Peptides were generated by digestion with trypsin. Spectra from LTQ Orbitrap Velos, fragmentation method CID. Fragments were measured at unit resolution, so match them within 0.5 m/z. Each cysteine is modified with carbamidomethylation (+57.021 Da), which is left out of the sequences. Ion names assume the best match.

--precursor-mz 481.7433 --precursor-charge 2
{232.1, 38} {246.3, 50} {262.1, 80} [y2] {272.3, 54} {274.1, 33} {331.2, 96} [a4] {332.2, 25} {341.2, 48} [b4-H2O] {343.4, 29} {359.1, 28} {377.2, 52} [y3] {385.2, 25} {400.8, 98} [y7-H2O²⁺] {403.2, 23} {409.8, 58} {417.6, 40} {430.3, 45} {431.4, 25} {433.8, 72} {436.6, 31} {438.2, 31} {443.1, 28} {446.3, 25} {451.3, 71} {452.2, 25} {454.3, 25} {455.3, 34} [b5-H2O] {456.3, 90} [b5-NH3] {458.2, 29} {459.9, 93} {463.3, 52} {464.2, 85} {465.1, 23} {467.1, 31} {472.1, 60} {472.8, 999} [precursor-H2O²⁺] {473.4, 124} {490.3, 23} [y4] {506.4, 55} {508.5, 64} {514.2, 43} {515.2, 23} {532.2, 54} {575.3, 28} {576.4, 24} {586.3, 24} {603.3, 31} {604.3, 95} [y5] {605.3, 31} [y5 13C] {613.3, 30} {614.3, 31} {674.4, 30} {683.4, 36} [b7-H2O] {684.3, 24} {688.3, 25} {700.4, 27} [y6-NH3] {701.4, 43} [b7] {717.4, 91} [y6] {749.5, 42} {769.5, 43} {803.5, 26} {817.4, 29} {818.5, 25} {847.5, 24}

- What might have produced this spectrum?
  SGTLNLDDK
How sure: firm, 99%

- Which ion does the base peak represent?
  mz=472.8; ion=precursor-H2O²⁺; description=the whole peptide after loss of water

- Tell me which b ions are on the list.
  b7.

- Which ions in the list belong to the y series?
  y2, y3, y4, y5 and y6.

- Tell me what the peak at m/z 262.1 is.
  m/z 262.1 is assigned as y2, that is, the last 2 residues (DK), charge 1+.